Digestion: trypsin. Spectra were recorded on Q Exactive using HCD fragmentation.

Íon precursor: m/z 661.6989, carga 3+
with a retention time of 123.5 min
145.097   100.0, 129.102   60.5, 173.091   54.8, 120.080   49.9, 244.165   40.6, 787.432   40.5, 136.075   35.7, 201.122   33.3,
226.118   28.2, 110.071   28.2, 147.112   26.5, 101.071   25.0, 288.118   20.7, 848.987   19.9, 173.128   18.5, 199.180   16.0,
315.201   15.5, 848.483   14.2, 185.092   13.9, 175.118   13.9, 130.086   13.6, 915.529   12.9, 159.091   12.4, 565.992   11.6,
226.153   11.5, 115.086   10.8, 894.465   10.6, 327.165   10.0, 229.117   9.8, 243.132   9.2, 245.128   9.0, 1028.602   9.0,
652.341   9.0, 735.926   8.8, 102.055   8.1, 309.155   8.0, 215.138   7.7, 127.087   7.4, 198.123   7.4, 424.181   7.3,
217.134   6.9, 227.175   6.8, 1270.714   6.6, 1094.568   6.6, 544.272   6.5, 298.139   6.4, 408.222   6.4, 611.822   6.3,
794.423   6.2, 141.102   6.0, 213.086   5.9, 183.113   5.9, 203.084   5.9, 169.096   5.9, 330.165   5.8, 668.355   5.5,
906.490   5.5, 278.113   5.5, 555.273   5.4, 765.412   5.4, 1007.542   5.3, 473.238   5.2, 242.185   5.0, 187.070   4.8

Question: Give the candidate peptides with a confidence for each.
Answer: TADPQTVELLKPFIDAPK (99%)

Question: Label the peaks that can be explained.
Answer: 145.097 = a2, 129.102 = y1-H2O, 173.091 = b2, 120.080 = imm. F, 244.165 = y2, 787.432 = y7, 201.122 = int(TV), 226.118 = int(PQ), 147.112 = y1, 101.071 = imm. Q, 288.118 = b3, 848.987 = y15++ isotope, 173.128 = int(TV-CO), 199.180 = int(LL-CO), 315.201 = y3, 848.483 = y15++, 185.092 = int(DP-CO), 130.086 = y1-NH3, 915.529 = y8, 565.992 = y15+++, 226.153 = y2-H2O, 327.165 = int(PQT), 229.117 = int(VE), 243.132 = int(EL), 245.128 = int(PF), 1028.602 = y9, 735.926 = y13++, 102.055 = imm. E, 309.155 = int(PQT-H2O), 215.138 = int(EL-CO), 198.123 = int(PQ-CO), 217.134 = int(PF-CO), 227.175 = int(LL), 544.272 = int(PFIDA), 141.102 = int(AP-CO), 213.086 = int(DP), 183.113 = int(TV-H2O), 169.096 = int(AP), 330.165 = int(TVE), 668.355 = int(PQTVEL), 555.273 = int(PQTVE), 473.238 = int(PFID), 242.185 = int(LK), 187.070 = int(AD)